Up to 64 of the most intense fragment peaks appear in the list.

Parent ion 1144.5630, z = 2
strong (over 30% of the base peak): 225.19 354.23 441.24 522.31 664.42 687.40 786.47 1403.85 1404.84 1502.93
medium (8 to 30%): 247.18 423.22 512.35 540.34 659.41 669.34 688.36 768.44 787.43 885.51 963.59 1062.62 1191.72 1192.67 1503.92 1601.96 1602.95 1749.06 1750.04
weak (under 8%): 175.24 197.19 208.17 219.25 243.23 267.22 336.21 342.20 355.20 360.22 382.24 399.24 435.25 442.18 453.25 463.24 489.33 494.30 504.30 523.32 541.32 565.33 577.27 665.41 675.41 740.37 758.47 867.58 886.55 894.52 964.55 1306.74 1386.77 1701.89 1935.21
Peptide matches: {"SHESVFVVPDEVPSDVLYNR": 0.99}
Modified residues: none
Chemical formula: C102H154N26O34
Calculated mass: 2287.1121 Da
Precursor mass error: -0.3 ppm
Matched intensity: 88%
Bonds covered: 14 of 19
Source protein: Hexamerin 70b (Hex70b, Q6J4Q1)
Taxon: Apis mellifera
Observed mass: 2287.111 Da
Specificity: one end was not made by the enzyme
Order not fixed by the main ion series: S1-H2, P13-D15, L17-N19
Peak annotations: 175.24 y1 +R, 565.33 y4 +LYN, 664.42 y5 +V, 963.59 y8 +PSD, 1062.62 y9 +V, 1191.72 y10 +E, 1306.74 y11 +D, 1403.85 y12 +P, 1502.93 y13 +V, 1601.96 y14 +V, 1749.06 y15 +F, 1935.21 y17 +SV, 225.19 b2 +SH, 354.23 b3 +E, 441.24 b4 +S, 540.34 b5 +V, 687.40 b6 +F, 786.47 b7 +V, 885.51 b8 +V, 435.25 y3-NH3, 1386.77 y12-NH3, 208.17 b2-NH3, 336.21 b3-H2O, 423.22 b4-H2O, 522.31 b5-H2O, 669.34 b6-H2O, 768.44 b7-H2O, 867.58 b8-H2O, 197.19 a2, 512.35 a5, 659.41 a6, 758.47 a7, 355.20 b3+i, 442.18 b4+i, 541.32 b5+i, 665.41 y5+i, 688.36 b6+i, 787.43 b7+i, 886.55 b8+i, 1192.67 y10+i, 1404.84 y12+i, 1503.92 y13+i, 1602.95 y14+i, 1750.04 y15+i

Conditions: The sample was sourced from Apis mellifera. Recorded for this sample: material: hemocytes; extract: cell-surface tryptic shaving peptides. Digested with trypsin. Instrument: Orbitrap Exploris 240, HCD. MS2 resolution: low (0.5 m/z tolerance).